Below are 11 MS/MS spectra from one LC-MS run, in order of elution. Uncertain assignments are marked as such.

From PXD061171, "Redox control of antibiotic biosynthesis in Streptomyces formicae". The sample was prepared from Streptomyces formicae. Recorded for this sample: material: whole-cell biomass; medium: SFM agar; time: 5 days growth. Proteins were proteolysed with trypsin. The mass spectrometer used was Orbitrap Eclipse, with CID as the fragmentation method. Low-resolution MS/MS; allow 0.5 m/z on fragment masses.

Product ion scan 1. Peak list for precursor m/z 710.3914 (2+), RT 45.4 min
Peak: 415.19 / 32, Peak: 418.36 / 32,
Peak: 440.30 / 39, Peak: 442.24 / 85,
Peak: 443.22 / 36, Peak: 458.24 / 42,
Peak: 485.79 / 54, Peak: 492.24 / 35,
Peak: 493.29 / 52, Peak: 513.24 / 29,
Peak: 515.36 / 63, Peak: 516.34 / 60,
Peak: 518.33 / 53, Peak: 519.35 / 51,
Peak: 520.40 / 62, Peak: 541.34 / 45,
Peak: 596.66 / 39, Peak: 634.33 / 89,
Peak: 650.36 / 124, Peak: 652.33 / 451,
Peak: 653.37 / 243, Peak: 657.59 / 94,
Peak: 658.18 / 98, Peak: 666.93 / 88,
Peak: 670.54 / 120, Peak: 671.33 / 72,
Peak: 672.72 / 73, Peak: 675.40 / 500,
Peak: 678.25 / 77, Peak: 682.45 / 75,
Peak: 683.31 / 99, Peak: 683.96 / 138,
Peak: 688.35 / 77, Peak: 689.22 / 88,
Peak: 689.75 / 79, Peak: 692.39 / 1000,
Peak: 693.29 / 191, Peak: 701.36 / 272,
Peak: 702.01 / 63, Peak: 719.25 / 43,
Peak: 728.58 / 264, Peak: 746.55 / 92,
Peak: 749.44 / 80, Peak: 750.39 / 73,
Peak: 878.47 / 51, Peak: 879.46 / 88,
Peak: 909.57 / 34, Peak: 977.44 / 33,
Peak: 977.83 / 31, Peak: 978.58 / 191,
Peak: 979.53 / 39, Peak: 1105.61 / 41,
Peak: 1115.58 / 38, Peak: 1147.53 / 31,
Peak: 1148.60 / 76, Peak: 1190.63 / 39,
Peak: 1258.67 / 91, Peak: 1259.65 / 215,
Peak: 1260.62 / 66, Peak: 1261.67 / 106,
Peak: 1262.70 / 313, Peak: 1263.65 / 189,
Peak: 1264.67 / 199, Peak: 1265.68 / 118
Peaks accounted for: 492.24 [y4] | 678.25 [y6 +SV] | 749.44 [y7 +A] | 878.47 [y8 +E] | 977.44 [y9 +V] | 442.24 [b1 +[TMTpro]-H] | 541.34 [b2 +V] | 670.54 [b3 +E] | 1147.53 [b8] | 652.33 [b3-H2O] | 909.57 [b6-H2O] | 513.24 [a2] | 653.37 [b3-H2O+i]
Best candidate: [TMTpro]-HVEASVGYPR isolated at M+1
Certainty: 85%
Runners-up: none
Formula: C57[13C]7H100N16[15N]2O18; Monoisotopic mass: 1417.7639 Da; Intensity explained: 18%; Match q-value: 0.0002; Protein match: Putative SimX4-like protein (KY5_6983, A0A291QJW6); Protein's organism: Streptomyces formicae

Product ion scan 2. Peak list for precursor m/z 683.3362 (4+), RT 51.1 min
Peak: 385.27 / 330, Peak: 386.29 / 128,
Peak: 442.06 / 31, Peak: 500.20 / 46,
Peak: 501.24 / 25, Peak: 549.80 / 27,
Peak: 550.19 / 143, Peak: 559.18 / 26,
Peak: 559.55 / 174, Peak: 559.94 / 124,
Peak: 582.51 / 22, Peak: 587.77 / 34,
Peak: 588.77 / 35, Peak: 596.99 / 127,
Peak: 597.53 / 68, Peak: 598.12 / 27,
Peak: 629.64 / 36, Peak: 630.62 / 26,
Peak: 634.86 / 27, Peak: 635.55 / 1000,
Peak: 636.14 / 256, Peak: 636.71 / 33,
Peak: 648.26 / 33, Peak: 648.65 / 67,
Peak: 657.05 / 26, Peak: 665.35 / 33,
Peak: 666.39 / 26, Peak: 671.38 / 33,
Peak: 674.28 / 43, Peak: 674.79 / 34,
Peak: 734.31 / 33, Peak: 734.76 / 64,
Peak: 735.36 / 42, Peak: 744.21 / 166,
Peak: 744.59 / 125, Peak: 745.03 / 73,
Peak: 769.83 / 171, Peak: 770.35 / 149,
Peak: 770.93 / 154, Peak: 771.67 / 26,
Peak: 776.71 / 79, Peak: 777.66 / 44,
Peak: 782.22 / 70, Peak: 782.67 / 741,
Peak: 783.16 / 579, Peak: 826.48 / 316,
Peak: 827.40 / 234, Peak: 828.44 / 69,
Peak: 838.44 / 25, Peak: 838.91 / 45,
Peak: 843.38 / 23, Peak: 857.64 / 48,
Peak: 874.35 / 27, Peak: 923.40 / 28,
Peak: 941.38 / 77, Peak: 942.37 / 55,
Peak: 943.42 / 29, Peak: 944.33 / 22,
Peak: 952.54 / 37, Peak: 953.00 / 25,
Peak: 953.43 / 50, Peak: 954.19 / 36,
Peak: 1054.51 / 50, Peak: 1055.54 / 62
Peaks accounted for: 385.27 [y3 +PLR] | 500.20 [y4 +D] | 826.48 [y7 +PND] | 941.38 [y8 +D] | 1054.51 [y9 +L] | 769.83 [b10^2] | 559.55 [b11^3 +H] | 635.55 [b13^3 +LD] | 744.21 [b16^3 +PND] | 782.67 [b17^3 +D] | 942.37 [y8+i]
Best candidate: [TMTpro]-DRNEQTQYQAHLDPNDDPLR isolated at M+1
Certainty: 90%
Runners-up: none
Formula: C108[13C]7H178N34[15N]2O41; Monoisotopic mass: 2728.3126 Da; Intensity explained: 46%; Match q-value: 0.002; Protein match: non-specific serine/threonine protein kinase (KY5_3134c, A0A291Q948); Protein's organism: Streptomyces formicae

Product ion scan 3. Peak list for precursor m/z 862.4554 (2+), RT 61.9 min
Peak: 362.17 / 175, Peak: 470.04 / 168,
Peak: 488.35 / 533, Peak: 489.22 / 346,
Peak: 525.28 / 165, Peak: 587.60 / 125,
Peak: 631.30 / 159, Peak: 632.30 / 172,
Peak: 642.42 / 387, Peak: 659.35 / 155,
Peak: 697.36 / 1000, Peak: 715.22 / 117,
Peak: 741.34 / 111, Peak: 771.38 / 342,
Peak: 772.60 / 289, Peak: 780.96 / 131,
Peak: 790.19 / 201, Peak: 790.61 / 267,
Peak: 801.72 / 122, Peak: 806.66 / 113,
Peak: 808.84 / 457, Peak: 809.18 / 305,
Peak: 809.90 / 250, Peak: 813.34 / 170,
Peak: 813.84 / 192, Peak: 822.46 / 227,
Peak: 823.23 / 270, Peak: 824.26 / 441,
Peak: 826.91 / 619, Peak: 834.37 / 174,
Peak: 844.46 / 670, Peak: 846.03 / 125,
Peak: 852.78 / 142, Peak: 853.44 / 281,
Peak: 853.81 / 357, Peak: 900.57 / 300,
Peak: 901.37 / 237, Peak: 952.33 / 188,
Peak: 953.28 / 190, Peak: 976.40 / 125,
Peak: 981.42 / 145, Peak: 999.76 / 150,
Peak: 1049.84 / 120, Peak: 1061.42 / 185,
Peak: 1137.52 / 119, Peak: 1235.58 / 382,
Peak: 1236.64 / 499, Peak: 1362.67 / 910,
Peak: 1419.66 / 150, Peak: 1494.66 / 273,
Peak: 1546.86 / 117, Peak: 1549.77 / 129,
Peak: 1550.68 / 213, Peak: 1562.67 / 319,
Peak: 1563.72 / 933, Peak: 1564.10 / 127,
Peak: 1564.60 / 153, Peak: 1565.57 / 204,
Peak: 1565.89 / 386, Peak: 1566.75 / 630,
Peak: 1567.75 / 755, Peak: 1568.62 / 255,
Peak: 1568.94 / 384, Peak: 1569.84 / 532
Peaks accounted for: 488.35 [y4] | 823.23 [y7 +GYD] | 952.33 [y8 +E] | 362.17 [b1 +[TMTpro]-G] | 771.38 [b5] | 900.57 [b6 +E] | 1235.58 [b9 +GYD] | 852.78 [prec-H2O^2] | 853.81 [prec-NH3^2]
Best candidate: [TMTpro]-GPQAIEGYDEIAR isolated at M+1
Certainty: 35%
Runners-up: none

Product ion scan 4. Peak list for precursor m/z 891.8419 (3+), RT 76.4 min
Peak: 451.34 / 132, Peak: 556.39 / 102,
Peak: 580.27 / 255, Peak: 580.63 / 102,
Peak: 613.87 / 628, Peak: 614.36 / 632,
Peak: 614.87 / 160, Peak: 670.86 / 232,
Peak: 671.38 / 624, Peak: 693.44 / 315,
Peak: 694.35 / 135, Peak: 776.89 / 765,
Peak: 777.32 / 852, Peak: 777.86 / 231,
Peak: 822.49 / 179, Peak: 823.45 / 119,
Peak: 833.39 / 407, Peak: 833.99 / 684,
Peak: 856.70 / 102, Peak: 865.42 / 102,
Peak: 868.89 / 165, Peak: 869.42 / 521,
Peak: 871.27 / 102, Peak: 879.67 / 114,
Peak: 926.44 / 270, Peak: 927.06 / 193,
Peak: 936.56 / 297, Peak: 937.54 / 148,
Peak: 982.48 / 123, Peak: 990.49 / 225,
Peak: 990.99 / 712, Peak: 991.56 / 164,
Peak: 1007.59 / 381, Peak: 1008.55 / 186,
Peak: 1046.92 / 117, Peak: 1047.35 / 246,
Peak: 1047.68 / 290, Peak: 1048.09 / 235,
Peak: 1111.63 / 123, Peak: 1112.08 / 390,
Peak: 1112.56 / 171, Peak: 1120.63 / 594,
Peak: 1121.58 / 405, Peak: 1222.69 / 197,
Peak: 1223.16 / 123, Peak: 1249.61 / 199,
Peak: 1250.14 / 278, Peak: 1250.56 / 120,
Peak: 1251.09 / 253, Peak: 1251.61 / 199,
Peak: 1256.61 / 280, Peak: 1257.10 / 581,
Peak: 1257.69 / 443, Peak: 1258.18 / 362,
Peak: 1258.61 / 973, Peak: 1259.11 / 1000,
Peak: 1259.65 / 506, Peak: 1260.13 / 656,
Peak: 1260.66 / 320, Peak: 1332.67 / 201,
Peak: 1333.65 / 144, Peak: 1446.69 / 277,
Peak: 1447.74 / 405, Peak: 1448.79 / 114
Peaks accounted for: 451.34 [y1 +K[TMTpro]] | 580.27 [y2 +E] | 693.44 [y3 +I] | 822.49 [y4 +E] | 936.56 [y5 +N] | 1007.59 [y6 +A] | 1120.63 [y7 +L] | 1332.67 [y9 +PD] | 1447.74 [y10 +N[Deamidated]] | 1111.63 [b4] | 556.39 [b4^2] | 614.36 [b5^2 +D] | 671.38 [b6^2 +N[Deamidated]] | 777.32 [b8^2 +PD] | 833.99 [b9^2 +L] | 869.42 [b10^2 +A] | 926.44 [b11^2 +N] | 990.99 [b12^2 +E] | 1047.68 [b13^2 +I] | 1112.08 [b14^2 +E] | 694.35 [y3+i] | 823.45 [y4+i] | 937.54 [y5+i] | 1008.55 [y6+i] | 1121.58 [y7+i] | 1333.65 [y9+i] | 1448.79 [y10+i]
Best candidate: [TMTpro]-NFLK[TMTpro]DN[Deamidated]PDLANEIEK[TMTpro]
Certainty: 35%
Runners-up: [TMTpro]-NFLK[TMTpro]DNPDLANEIEK[TMTpro] isolated at M+1, probability 35%; [TMTpro]-NFLK[TMTpro]DNPDLAN[Deamidated]EIEK[TMTpro], probability 10%; [TMTpro]-N[Deamidated]FLK[TMTpro]DNPDLANEIEK[TMTpro], probability 5%
Protein match: Protein RecA (recA, A0ABY3WGF8); Protein's organism: Streptomyces formicae

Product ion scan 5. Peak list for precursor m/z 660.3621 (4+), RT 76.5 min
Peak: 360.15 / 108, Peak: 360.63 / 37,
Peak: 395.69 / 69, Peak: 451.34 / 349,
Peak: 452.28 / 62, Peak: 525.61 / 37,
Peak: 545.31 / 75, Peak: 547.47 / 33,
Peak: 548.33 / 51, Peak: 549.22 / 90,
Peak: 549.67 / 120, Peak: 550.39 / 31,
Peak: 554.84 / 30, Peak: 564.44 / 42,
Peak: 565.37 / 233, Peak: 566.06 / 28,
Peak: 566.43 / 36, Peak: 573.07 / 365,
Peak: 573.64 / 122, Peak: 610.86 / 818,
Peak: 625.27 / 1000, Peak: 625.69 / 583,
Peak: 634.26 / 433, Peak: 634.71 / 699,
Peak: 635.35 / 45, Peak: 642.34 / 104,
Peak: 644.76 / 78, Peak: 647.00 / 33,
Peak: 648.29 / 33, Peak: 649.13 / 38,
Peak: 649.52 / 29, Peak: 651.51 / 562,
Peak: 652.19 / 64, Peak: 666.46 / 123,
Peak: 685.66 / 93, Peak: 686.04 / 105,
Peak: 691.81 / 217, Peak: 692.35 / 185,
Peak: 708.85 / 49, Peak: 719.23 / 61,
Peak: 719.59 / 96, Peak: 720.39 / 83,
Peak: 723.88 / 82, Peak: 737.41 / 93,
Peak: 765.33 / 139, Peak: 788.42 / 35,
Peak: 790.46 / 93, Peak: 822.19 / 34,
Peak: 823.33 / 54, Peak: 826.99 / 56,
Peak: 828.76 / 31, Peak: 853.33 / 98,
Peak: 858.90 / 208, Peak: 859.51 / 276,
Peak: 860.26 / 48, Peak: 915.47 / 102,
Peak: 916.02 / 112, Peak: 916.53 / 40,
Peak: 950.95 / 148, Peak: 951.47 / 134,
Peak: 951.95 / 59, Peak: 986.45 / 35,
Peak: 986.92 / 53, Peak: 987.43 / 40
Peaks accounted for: 451.34 [y1 +K[TMTpro]] | 565.37 [y2 +N] | 666.46 [y3 +T] | 737.41 [y4 +A] | 625.27 [y9^2] | 858.90 [b14^2] | 915.47 [b15^2 +L] | 950.95 [b16^2 +A] | 548.33 [y2-NH3] | 790.46 [y5-H2O] | 686.04 [b11-H2O^2] | 452.28 [y1+i]
Best candidate: [TMTpro]-VDRGEGLDNAGWAALAATNK[TMTpro] isolated at M+1
Certainty: 99%
Runners-up: none
Formula: C102[13C]14H187N29[15N]4O36; Monoisotopic mass: 2636.4168 Da; Intensity explained: 27%; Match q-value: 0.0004; Protein match: Peptidoglycan bound protein (LPXTG motif) (KY5_7238c, A0A291QL68); Protein's organism: Streptomyces formicae

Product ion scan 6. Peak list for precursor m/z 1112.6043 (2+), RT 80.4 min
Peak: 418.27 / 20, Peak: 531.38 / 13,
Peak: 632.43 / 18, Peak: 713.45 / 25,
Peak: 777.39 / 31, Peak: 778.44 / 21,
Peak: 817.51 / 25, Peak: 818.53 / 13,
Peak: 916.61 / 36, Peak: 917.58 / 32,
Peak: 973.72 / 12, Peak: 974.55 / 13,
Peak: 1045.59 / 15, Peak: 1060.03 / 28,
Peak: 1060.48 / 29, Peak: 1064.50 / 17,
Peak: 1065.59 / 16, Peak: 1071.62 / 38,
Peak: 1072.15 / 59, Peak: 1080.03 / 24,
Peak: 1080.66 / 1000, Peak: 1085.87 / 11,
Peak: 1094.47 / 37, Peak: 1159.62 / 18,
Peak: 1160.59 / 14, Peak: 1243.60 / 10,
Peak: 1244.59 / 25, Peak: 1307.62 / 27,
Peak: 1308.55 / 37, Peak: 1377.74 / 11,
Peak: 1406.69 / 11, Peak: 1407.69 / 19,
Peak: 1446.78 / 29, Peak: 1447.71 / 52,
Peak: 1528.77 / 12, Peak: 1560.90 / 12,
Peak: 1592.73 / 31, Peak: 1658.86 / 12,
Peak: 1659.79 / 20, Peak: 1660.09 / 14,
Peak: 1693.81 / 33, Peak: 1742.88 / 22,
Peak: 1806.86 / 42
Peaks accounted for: 777.39 [y7] | 1307.62 [y13] | 1592.73 [y16 +GQ[Deamidated]V] | 1693.81 [y17 +T] | 1806.86 [y18 +L] | 418.27 [b1 +[TMTpro]-L] | 531.38 [b2 +L] | 632.43 [b3 +T] | 917.58 [b6 +GQ[Deamidated]V] | 974.55 [b7 +G] | 1447.71 [b12] | 1560.90 [b13 +L] | 1659.79 [b14 +V] | 1244.59 [b10-NH3]
Best candidate: [TMTpro]-LLTGQ[Deamidated]VGGETADLVSGM[Oxidation]VR
Certainty: 60%
Runners-up: [TMTpro]-LLTGQVGGETADLVSGM[Oxidation]VR isolated at M+1, probability 30%
Protein match: ATP synthase subunit delta (atpH, A0A291QG59); Protein's organism: Streptomyces formicae

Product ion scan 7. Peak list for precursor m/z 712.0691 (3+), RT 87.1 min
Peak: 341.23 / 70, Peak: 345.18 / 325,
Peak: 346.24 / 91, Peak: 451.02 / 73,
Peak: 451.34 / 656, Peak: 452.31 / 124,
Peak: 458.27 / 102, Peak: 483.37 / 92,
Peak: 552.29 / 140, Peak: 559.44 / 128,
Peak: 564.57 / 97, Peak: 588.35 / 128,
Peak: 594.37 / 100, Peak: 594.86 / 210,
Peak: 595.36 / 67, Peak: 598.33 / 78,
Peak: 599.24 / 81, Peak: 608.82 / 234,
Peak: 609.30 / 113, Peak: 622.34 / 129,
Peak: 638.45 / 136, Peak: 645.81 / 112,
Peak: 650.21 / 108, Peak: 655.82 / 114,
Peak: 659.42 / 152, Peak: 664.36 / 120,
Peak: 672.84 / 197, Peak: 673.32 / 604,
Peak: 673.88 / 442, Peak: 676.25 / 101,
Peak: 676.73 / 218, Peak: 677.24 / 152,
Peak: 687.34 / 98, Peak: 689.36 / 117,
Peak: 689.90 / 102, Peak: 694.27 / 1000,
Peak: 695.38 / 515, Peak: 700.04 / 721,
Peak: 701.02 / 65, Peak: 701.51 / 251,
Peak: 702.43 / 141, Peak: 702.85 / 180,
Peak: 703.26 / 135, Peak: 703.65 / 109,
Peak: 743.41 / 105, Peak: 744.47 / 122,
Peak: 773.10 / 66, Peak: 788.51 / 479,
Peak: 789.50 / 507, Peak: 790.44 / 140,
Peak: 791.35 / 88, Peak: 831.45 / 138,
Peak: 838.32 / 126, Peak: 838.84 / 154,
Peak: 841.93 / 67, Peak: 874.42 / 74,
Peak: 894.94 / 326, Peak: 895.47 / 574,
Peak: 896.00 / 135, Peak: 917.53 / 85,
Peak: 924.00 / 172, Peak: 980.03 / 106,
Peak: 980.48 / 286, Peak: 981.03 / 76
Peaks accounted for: 345.18 [y3 +GLR] | 458.27 [y4 +I] | 743.41 [y7 +GDL] | 917.53 [y9 +SS] | 673.32 [y13^2] | 588.35 [b3 +[TMTpro]-GIL] | 701.51 [b4 +L] | 788.51 [b5 +S] | 894.94 [b15^2] | 702.43 [b4+i]
Best candidate: [TMTpro]-GILLSPQDSSSGDLIGLR isolated at M+2
Certainty: 70%
Runners-up: none

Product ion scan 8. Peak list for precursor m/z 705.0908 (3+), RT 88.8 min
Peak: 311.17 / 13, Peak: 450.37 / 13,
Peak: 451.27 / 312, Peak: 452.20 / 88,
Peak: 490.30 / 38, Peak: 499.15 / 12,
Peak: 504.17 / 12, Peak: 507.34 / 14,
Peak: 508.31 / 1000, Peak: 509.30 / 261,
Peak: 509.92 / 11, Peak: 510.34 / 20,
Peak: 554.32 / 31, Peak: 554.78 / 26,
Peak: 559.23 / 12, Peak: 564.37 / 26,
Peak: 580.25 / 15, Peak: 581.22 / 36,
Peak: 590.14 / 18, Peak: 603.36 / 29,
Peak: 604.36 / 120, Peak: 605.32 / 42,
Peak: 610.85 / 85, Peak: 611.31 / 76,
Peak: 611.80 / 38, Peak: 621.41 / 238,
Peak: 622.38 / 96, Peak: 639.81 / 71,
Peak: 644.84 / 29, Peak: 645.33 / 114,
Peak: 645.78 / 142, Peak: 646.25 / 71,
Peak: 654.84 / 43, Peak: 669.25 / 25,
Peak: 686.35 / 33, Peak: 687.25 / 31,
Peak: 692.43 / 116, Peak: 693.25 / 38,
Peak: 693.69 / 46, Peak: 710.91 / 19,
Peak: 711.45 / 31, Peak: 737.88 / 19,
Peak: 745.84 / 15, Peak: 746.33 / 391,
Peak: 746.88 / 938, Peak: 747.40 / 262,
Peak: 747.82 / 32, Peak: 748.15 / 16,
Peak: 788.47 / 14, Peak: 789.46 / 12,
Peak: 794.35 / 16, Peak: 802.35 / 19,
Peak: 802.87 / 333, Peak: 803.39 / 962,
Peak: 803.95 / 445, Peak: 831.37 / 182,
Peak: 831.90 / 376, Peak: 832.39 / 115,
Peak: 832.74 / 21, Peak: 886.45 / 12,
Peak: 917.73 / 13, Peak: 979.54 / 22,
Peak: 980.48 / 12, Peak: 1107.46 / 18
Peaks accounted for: 451.27 [y1 +K[TMTpro]] | 508.31 [y2 +G] | 621.41 [y3 +I] | 692.43 [y4 +A] | 604.36 [b3 +[TMTpro]-VTV] | 979.54 [b6 +PDY] | 554.32 [b7^2 +Q] | 610.85 [b8^2 +L] | 746.88 [b11^2 +SLA] | 803.39 [b12^2 +I] | 831.90 [b13^2 +G] | 603.36 [y3-H2O] | 645.33 [b9-H2O^2] | 452.20 [y1+i] | 509.30 [y2+i] | 605.32 [b3+i] | 622.38 [y3+i] | 693.25 [y4+i] | 980.48 [b6+i]
Best candidate: [TMTpro]-VTVPDYQLSLAIGK[TMTpro] isolated at M+1
Certainty: 99%
Runners-up: none
Formula: C85[13C]14H164N18[15N]4O27; Monoisotopic mass: 2111.2487 Da; Intensity explained: 63%; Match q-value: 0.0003; Protein match: Transcription termination/antitermination protein NusA (nusA, A0ABY3WIU2); Protein's organism: Streptomyces formicae

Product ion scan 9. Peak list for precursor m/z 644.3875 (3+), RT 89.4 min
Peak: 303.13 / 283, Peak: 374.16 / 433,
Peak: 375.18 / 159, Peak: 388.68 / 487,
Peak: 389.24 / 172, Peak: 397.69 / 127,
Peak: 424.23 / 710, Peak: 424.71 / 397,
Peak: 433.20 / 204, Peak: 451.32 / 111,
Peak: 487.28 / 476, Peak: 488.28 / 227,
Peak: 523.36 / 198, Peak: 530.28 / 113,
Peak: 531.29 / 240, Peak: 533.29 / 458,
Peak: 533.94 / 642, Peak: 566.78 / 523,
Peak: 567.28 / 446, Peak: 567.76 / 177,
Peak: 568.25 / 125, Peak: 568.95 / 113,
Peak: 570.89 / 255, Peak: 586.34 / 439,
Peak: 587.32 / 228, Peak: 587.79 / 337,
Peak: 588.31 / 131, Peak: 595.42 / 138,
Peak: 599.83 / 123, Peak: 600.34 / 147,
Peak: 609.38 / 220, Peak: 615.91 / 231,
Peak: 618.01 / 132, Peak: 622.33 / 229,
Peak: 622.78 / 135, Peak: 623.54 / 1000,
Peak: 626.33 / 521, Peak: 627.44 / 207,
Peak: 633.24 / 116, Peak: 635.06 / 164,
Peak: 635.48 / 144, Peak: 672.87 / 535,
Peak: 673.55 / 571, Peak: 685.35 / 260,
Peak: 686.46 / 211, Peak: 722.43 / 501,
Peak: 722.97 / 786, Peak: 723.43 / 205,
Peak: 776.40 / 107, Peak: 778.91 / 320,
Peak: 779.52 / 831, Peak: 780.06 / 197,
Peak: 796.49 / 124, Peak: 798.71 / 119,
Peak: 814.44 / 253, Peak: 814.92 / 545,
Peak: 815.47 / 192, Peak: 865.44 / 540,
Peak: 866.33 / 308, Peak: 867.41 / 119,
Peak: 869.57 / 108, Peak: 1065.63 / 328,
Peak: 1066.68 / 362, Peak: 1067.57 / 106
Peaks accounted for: 303.13 [y2 +QR] | 374.16 [y3 +A] | 487.28 [y4 +I] | 586.34 [y5 +V] | 685.35 [y6 +V] | 869.57 [y8 +AL] | 1065.63 [y10 +PV] | 533.29 [y10^2] | 622.33 [b3 +[TMTpro]-GPY] | 865.44 [b6 +ATA] | 531.29 [b8^2 +PV] | 566.78 [b9^2 +A] | 623.54 [b10^2 +L] | 672.87 [b11^2 +V] | 722.43 [b12^2 +V] | 778.91 [b13^2 +I] | 814.92 [b14^2 +A] | 375.18 [y3+i] | 587.32 [y5+i] | 866.33 [b6+i]
Best candidate: [TMTpro]-GPYATAPVALVVIAQR isolated at M+1
Certainty: 99%
Runners-up: none
Formula: C83[13C]7H149N21[15N]2O23; Monoisotopic mass: 1929.1372 Da; Intensity explained: 41%; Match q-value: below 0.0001; Protein match: Cation-transporting ATPase, E1-E2 family (KY5_0641c, A0A291Q1R7); Protein's organism: Streptomyces formicae

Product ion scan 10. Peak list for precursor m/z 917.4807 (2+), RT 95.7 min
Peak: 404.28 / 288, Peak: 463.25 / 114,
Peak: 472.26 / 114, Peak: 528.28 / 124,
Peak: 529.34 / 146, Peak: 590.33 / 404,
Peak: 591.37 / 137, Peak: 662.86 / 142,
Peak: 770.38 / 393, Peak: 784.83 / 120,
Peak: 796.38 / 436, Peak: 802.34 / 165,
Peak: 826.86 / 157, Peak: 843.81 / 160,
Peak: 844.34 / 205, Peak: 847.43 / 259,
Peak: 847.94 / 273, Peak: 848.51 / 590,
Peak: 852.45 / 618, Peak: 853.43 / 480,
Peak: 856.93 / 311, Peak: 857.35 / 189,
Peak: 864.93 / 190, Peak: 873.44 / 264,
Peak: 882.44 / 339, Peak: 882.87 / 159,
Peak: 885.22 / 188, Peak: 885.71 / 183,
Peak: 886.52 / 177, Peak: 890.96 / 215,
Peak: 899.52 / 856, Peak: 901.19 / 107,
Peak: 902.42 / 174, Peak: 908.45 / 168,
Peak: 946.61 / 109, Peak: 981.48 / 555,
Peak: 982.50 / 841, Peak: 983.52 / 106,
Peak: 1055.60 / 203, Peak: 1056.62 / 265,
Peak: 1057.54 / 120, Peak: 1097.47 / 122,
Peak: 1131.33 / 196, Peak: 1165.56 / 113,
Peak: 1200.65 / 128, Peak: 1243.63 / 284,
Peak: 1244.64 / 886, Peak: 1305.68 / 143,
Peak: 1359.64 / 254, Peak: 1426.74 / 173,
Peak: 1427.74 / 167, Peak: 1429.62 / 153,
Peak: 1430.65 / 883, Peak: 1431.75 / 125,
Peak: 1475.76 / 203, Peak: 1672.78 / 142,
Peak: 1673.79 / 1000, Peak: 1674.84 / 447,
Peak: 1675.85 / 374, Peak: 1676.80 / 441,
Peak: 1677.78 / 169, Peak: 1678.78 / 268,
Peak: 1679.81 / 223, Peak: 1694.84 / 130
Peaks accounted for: 472.26 [y4] | 529.34 [y5 +G] | 981.48 [y9] | 1243.63 [y11 +FD] | 1429.62 [y13 +AD] | 404.28 [b1 +[TMTpro]-V] | 590.33 [b3 +AD] | 852.45 [b5 +FD] | 591.37 [b3+i]
Best candidate: [TMTpro]-VADFDASFFGISPR isolated at M+1
Certainty: 60%
Runners-up: none

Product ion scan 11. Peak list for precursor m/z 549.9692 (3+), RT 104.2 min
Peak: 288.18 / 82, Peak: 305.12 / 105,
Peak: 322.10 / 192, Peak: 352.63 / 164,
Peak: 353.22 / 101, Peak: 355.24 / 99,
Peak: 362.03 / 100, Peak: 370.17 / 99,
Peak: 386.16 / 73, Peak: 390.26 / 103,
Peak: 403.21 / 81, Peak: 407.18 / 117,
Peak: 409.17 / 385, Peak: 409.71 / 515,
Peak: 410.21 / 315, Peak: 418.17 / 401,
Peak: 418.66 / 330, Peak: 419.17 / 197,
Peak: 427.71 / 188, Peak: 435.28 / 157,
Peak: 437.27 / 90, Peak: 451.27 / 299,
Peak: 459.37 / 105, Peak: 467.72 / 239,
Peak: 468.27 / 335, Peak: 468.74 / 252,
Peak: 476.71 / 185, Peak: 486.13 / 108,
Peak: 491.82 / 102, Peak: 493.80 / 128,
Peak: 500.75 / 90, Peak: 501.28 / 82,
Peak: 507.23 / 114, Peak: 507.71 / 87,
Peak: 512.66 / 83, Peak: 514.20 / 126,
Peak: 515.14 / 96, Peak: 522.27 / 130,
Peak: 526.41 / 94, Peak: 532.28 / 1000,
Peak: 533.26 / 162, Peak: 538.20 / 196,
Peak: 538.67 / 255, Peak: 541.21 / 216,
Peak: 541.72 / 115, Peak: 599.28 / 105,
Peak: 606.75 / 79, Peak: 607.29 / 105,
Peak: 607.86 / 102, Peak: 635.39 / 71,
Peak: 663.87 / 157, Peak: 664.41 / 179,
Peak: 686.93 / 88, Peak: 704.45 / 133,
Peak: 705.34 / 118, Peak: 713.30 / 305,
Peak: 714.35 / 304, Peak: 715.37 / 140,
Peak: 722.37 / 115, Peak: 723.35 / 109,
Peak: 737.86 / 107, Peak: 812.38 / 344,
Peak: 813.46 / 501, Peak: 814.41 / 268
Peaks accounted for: 322.10 [y2 +FR] | 435.28 [y3 +I] | 713.30 [y5 +DY] | 812.38 [y6 +V] | 507.23 [b2 +[TMTpro]-MA] | 635.39 [b3 +Q] | 722.37 [b4 +S] | 418.17 [b5^2 +I] | 468.27 [b6^2 +V] | 409.17 [b5-H2O^2] | 607.29 [a3 or b8^2]
Best candidate: [TMTpro]-MAQSIVDYIFR isolated at M+1
Certainty: 90%
Runners-up: none
Formula: C69[13C]7H120N16[15N]2O20S; Monoisotopic mass: 1645.8823 Da; Intensity explained: 21%; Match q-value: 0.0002